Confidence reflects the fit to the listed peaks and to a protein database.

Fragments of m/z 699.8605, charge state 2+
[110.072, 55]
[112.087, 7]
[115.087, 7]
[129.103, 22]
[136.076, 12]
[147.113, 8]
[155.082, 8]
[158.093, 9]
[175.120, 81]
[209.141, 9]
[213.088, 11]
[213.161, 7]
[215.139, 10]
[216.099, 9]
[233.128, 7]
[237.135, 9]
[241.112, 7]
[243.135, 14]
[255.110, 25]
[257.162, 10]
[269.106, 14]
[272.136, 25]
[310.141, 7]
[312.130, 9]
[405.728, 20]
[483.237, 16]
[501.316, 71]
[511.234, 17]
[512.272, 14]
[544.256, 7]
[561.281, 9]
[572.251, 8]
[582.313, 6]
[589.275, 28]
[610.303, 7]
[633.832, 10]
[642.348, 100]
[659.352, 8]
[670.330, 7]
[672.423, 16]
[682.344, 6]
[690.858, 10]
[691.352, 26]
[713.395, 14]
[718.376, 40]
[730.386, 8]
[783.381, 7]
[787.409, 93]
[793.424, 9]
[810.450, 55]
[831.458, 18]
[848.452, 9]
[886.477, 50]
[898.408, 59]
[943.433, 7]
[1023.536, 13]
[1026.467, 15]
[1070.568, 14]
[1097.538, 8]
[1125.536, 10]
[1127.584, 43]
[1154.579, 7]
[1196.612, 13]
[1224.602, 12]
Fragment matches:
175.120 → y1 +R
501.316 → y4 +QVV
713.395 → y6 +PD
810.450 → y7 +P
405.728 → y7++
1070.568 → y9 +PY
1127.584 → y10 +G
642.348 → y11++ +R
272.136 → b2 +DR
589.275 → b5 +GPY
783.381 → b7 +PP
898.408 → b8 +D
1026.467 → b9 +Q
1125.536 → b10 +V
1224.602 → b11 +V
158.093 → y1-NH3
257.162 → y2-NH3
793.424 → y7-NH3
633.832 → y11-NH3++
255.110 → b2-NH3
312.130 → b3-NH3
572.251 → b5-NH3
561.281 → a5
1097.538 → a10
1196.612 → a11
690.858 → precursor-H2O++
691.352 → precursor-NH3++
155.082 → internal GP
213.088 → internal PD
310.141 → internal PPD
112.087 → imm. R-NH3
136.076 → imm. Y
First choice: DRGPYPPDQVVR [almost certain]
Mods: none; Elemental formula: C61H95N19O19; Theoretical neutral mass: 1397.7052 Da; Error: +0.9 ppm; Explained intensity: 59%; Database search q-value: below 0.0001; Neutral mass: 1397.706 Da

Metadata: Peptides were produced with trypsin as the protease. For these spectra the fragmentation method was HCD.